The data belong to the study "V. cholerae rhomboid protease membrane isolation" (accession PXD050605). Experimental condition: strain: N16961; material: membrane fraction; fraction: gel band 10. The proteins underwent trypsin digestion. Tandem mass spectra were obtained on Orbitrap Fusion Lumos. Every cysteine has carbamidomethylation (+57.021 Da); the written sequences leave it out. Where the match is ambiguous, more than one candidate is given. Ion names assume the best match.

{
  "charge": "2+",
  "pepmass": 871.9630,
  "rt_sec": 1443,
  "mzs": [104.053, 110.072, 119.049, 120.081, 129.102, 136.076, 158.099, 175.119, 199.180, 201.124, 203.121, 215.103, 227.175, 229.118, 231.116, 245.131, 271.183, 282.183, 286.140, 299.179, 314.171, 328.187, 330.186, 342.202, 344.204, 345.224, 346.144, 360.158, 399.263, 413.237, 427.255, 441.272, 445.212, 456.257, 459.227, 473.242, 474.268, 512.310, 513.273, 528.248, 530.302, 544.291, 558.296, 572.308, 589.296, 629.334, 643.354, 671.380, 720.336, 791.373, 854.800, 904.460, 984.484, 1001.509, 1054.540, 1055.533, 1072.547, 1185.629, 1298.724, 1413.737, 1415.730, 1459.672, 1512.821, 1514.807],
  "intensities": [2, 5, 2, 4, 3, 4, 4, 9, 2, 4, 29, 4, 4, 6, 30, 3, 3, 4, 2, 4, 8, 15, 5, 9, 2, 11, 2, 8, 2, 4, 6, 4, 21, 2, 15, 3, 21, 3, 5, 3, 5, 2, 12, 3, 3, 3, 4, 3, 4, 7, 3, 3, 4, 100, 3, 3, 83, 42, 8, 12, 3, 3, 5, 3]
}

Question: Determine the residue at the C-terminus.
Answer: Residue: arginine (R).

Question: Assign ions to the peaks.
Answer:
ion	m/z
y1	175.12
y3	345.22
y4	474.27
y5	589.30
y6	720.34
y7	791.37
y8	904.46
y9	1001.51
y10	1072.55
y11	1185.63
y12	1298.72
y13	1413.74
y14	1512.82
b2	231.12
b3	330.19
b4	445.21
b5	558.30
b6	671.38
y4-H2O	456.26
y9-NH3	984.48
y10-H2O	1054.54
a2	203.12
a5	530.30
int LI-CO	199.18
int DL-CO	201.12
int VD	215.10
int LI	227.18
int DL	229.12
int IAP	282.18
int VVD	314.17
int VDL	328.19
int DLI	342.20
int DLIA	413.24
int VVDL	427.26
int VDLI	441.27
int PIAMD	528.25
Imm-M	104.05

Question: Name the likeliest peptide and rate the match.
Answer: MVVDLIAPIAMDEGLR
Estimated confidence: near certain

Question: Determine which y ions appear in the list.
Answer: y1, y3, y4, y5, y6, y7, y8, y9, y10, y11, y12, y13 and y14.

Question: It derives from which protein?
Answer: Elongation factor Tu-A (tufA, Q9KV37), residues 359 to 374; the same sequence is also encoded elsewhere (other genes: 1).